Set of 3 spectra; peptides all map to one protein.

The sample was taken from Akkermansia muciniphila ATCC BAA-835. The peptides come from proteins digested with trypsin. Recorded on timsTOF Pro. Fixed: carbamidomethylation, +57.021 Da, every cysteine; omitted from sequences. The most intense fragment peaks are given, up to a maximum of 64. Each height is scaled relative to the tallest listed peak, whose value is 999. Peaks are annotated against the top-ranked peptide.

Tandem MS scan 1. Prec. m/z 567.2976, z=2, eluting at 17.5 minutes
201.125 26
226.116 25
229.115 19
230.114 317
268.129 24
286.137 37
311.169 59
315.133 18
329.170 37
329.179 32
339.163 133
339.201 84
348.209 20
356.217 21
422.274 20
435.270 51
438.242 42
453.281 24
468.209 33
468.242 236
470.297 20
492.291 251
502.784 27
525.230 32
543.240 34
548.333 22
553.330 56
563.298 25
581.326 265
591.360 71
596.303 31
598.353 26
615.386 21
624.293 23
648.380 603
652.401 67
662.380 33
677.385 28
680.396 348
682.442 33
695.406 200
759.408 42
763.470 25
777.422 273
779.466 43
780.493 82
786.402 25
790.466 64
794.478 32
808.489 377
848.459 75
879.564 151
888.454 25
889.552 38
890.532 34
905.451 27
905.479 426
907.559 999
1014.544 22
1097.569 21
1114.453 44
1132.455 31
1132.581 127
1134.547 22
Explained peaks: [(435.270, "y3"), (492.291, "y4"), (591.360, "y5"), (648.380, "y6"), (777.422, "y7"), (848.459, "y8"), (905.479, "y9"), (229.115, "b2"), (286.137, "b3"), (543.240, "b6"), (759.408, "y7-18"), (888.454, "y9-17"), (268.129, "b3-18"), (339.163, "b4-18"), (468.209, "b5-18"), (525.230, "b6-18"), (624.293, "b7-18"), (201.125, "a2")]
Suggested sequence: EVGAEGVGLFR (firm, 99%)

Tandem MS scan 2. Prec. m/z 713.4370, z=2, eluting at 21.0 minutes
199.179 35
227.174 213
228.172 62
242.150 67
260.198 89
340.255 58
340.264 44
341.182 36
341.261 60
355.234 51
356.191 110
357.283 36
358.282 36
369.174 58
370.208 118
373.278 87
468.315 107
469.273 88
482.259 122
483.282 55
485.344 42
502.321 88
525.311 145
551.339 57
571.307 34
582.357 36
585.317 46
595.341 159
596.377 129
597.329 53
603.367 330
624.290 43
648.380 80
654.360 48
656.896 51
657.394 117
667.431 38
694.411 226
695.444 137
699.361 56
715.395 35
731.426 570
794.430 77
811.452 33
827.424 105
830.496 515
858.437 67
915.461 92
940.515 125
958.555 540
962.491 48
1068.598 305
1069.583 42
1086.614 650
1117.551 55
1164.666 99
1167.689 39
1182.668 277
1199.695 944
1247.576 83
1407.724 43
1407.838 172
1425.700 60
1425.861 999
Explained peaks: [(260.198, "y2"), (373.278, "y3"), (502.321, "y4"), (603.367, "y5"), (731.426, "y6"), (830.496, "y7"), (958.555, "y8"), (1086.614, "y9"), (1199.695, "y10"), (656.896, "y11^2+"), (227.174, "b2"), (340.264, "b3"), (468.315, "b4"), (596.377, "b5"), (695.444, "b6"), (1068.598, "y9-18"), (1069.583, "y9-17"), (1182.668, "y10-17"), (648.380, "y11-17^2+"), (199.179, "a2"), (1425.861, "precursor"), (242.150, "internal LQ"), (355.234, "internal ILQ"), (356.191, "internal QQV"), (370.208, "internal LQQ"), (469.273, "internal LQQV")]
Suggested sequence: IILQQVQTELLK (firm, 99%)
Likely co-fragmented peptide: AQPGDVILVMSNGGFEGIHAK [z=3] - y5 525.311, y6 654.360, y9 915.461, y12 1247.576

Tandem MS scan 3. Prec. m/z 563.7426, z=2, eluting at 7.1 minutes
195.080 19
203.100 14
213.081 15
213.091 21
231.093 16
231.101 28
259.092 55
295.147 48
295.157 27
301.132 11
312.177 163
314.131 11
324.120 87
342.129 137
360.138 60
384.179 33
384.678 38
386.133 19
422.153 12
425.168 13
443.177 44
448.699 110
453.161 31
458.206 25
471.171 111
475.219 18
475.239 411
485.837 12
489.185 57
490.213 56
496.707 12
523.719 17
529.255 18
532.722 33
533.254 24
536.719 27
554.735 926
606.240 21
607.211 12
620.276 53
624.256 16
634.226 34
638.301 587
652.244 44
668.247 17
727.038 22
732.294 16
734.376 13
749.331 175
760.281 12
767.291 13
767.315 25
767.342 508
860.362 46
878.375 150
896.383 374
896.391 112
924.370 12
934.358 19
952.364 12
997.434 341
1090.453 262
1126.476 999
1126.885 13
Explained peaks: [(312.177, "y2"), (475.239, "y3"), (638.301, "y4"), (767.342, "y5"), (384.179, "y5^2+"), (896.391, "y6"), (448.699, "y6^2+"), (997.434, "y7"), (231.101, "b2"), (360.138, "b3"), (489.185, "b4"), (652.244, "b5"), (952.364, "b7"), (295.147, "y2-17"), (458.206, "y3-17"), (749.331, "y5-18"), (878.375, "y6-18"), (490.213, "y7-18^2+"), (213.091, "b2-18"), (342.129, "b3-18"), (471.171, "b4-18"), (634.226, "b5-18"), (934.358, "b7-18"), (203.100, "a2"), (924.370, "a7"), (554.735, "precursor-18^2+"), (1126.476, "precursor"), (259.092, "internal EE"), (422.153, "internal EEY")]
Suggested sequence: ETEEYYHR (firm, 99%)

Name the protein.
Phosphoenolpyruvate-protein phosphotransferase (Amuc_1756, B2UML8).

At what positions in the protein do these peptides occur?
IILQQVQTELLK (95-106), ETEEYYHR (246-253), EVGAEGVGLFR (298-308).

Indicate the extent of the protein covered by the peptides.
The covered part amounts to 31 of 592 residues (5%).